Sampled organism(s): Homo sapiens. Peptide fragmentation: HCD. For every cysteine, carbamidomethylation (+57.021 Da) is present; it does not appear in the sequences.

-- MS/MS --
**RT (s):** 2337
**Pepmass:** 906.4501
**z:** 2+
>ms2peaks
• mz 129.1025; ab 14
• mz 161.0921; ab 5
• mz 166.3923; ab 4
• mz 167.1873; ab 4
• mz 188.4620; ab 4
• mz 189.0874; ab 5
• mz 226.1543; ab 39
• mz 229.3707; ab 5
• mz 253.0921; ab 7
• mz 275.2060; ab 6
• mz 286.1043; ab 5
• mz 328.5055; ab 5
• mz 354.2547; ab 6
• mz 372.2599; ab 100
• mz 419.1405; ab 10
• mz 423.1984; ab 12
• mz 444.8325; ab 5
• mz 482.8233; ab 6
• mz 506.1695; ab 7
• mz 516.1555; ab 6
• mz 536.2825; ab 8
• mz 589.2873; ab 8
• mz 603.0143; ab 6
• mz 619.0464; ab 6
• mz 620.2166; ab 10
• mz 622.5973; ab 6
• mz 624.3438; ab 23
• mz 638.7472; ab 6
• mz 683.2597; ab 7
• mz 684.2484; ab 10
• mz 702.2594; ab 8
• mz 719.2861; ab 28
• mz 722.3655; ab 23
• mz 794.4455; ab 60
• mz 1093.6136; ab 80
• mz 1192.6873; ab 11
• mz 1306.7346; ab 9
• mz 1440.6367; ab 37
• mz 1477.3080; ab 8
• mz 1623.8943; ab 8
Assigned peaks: {"y2": 275.2060, "y3": 372.2599, "y5": 624.3438, "y7": 794.4455, "y9": 1093.6136, "y10": 1192.6873, "y11": 1306.7346, "b2": 189.0874, "b4": 419.1405, "b5": 506.1695, "b6": 620.2166, "b7": 719.2861, "b13": 1440.6367, "y1-H2O": 129.1025, "b3-H2O": 286.1043, "b7-NH3": 702.2594, "a2": 161.0921, "internal PK": 226.1543, "internal HD": 253.0921, "internal GLHD": 423.1984}
Sequence: STDDSNVWIGLHDPKK (confidence 0.99)
Mods: none; Chemical formula: C79H122N22O27; Calculated mass: 1810.8850 Da; Mass error: +0.4 ppm; Intensity explained: 77%; Bonds covered: 9 of 15; Protein match: Lithostathine-1-beta (REG1B, P48304); Position in protein: 92-107; Species: Homo sapiens; Measured neutral mass: 1810.886 Da; Order not fixed by the main ion series: S1-T2, W8-I9, G10-L11, H12-D13